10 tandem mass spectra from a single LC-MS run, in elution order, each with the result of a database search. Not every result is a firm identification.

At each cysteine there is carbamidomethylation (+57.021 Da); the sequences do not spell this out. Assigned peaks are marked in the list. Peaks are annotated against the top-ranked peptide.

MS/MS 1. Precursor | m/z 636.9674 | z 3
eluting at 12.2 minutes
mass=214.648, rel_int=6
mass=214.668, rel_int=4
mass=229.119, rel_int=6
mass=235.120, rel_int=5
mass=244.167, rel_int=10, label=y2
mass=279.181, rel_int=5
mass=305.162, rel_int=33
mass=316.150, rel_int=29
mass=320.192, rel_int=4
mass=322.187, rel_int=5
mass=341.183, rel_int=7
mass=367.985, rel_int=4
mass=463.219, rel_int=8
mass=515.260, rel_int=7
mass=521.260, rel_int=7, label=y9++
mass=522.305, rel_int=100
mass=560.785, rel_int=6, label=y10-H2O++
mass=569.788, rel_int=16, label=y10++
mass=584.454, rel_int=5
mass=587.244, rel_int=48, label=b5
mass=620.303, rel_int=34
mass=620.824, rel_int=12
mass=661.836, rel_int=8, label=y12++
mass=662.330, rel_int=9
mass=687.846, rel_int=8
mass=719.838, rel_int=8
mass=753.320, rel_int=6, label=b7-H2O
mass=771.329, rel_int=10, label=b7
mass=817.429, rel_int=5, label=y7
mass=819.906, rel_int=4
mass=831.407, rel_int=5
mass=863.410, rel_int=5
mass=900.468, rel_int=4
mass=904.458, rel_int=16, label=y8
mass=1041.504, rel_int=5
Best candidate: REEGDPSPHSGGVCK(+72.02)PK
Estimated confidence: speculative
Measured neutral mass: 1907.880 Da

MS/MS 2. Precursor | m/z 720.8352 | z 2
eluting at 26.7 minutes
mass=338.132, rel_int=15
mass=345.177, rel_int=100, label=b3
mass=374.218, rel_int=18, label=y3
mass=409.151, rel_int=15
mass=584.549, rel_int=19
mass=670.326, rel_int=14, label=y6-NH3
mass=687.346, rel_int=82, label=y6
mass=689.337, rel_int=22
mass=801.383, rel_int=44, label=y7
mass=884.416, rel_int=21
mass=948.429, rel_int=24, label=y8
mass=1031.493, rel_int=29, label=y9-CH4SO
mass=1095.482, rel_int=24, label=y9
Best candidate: SGK(+72.02)FM(+15.99)NPTDQAR picked at isotope +1
Estimated confidence: tentative
Measured neutral mass: 1439.656 Da (M+1 peak)

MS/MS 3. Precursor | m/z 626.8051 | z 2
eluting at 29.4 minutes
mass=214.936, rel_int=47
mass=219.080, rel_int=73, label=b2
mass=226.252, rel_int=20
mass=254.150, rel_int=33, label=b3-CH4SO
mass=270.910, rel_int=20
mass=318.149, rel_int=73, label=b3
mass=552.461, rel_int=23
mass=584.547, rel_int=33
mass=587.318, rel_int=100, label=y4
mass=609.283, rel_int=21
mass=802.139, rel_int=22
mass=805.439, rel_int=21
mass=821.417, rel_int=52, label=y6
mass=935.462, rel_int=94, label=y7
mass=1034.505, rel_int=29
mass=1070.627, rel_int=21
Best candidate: M(+15.99)AVNSFPK(+72.02)DR
Estimated confidence: tentative
Measured neutral mass: 1251.596 Da

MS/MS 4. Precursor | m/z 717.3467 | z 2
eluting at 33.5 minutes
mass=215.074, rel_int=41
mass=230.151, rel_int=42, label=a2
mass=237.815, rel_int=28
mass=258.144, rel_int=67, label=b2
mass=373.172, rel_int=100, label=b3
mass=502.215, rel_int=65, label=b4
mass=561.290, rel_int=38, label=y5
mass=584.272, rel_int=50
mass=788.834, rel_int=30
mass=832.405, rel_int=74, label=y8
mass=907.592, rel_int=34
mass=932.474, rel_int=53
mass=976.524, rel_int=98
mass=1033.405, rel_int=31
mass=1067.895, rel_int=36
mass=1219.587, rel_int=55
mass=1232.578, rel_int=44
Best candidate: K(+72.02)GDEVDGVDEVAK picked at isotope +1
Estimated confidence: good
Mods: lactylation on K1 | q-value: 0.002 | Measured neutral mass: 1432.679 Da (M+1 peak) | Residues the ladder does not order: K1-G2, D6-V8, D9-K13

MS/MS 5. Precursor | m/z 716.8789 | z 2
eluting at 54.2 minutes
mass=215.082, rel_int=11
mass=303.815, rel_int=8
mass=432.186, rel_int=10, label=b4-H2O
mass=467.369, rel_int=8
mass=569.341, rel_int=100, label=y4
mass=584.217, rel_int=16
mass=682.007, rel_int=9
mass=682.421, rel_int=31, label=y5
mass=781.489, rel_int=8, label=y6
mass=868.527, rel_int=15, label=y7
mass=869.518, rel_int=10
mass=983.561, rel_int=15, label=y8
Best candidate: FSNTDSVLPPK(+72.02)R
Estimated confidence: tentative
Measured neutral mass: 1431.743 Da

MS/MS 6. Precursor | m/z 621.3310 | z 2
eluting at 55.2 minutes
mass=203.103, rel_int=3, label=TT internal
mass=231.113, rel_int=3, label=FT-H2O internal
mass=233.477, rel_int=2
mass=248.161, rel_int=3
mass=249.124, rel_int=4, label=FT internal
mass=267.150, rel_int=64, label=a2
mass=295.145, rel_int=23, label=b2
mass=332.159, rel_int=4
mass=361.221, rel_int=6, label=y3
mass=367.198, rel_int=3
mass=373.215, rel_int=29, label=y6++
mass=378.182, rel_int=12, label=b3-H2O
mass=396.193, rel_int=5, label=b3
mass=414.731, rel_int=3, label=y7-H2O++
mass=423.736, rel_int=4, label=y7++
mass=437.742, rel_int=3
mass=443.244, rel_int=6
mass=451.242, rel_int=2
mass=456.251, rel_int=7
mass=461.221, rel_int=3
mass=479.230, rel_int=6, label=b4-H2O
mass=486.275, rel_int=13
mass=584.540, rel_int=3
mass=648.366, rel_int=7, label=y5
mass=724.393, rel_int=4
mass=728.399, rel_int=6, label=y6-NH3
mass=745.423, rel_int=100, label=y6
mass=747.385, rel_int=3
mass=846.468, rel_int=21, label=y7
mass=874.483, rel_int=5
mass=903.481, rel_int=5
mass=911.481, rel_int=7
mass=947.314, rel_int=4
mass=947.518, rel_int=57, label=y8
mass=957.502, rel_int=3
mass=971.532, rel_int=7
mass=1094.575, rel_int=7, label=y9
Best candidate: FFTTPSK(+72.02)SVR
Estimated confidence: good
Mods: lactylation on K7 | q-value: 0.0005 | Measured neutral mass: 1240.647 Da | Residues the ladder does not order: S6-K7, S8-R10

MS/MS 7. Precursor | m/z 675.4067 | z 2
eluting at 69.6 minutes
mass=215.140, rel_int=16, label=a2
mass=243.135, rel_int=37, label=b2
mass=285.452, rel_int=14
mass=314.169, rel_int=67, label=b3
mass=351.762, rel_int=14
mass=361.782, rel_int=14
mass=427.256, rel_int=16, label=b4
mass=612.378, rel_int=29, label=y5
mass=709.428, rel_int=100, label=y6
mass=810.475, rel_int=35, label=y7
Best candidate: LEAIITPPPAK(+72.02)K
Estimated confidence: good
Mods: lactylation on K11 | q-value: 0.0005 | Measured neutral mass: 1348.799 Da | Residues the ladder does not order: L1-E2, P8-K12

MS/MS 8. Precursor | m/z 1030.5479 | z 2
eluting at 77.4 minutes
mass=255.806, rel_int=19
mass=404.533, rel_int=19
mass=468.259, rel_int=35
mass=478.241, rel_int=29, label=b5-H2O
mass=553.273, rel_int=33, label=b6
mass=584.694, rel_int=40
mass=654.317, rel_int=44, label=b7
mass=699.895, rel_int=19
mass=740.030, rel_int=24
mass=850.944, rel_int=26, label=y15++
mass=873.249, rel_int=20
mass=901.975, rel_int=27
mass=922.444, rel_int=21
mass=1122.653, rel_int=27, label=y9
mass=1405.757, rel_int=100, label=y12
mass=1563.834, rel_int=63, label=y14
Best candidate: GSITHGTPADVLYK(+72.02)GTITR picked at isotope +1
Estimated confidence: tentative
Measured neutral mass: 2059.081 Da (M+1 peak)

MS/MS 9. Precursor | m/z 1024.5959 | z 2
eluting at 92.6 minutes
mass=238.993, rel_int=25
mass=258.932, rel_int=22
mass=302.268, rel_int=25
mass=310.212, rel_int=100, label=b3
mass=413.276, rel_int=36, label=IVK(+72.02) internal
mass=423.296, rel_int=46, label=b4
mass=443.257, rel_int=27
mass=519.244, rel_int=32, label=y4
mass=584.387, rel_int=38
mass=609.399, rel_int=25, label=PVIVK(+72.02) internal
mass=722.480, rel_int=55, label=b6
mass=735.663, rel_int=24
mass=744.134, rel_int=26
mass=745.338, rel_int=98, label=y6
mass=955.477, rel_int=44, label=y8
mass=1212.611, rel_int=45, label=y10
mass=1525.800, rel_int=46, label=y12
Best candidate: LPVIVK(+72.02)LEKPLPENEEK picked at isotope +1
Estimated confidence: good
Mods: lactylation on K6 | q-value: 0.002 | Measured neutral mass: 2047.177 Da (M+1 peak) | Residues the ladder does not order: L1-V3, E8-K9, P10-L11, P12-E13, N14-K17

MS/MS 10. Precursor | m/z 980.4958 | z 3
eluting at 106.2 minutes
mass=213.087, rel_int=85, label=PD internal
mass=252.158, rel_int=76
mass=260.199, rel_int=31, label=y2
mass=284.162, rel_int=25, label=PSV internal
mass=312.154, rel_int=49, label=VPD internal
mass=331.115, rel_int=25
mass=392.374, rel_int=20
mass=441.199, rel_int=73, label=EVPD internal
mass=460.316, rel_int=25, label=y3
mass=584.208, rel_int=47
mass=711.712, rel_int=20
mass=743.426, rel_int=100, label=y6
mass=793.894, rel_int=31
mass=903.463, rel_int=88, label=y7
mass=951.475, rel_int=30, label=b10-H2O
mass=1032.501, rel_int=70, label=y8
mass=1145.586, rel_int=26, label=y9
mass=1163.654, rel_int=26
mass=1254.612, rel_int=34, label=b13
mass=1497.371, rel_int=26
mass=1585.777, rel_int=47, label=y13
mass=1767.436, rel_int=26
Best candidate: LEGDLTGPSVGVEVPDVELECPDAK(+72.02)LK picked at isotope +1
Estimated confidence: tentative
Measured neutral mass: 2938.466 Da (M+1 peak)

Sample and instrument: In terms of species, the sample is from Homo sapiens. Sample conditions: strain: HepG2; material: cells; health: hepatoblastoma; genotype: wild type; extract: lysine lactylation peptide enrichment (pan anti-Kla). The peptides result from digestion with trypsin. Fragmentation was carried out by HCD, with Q Exactive HF as the instrument.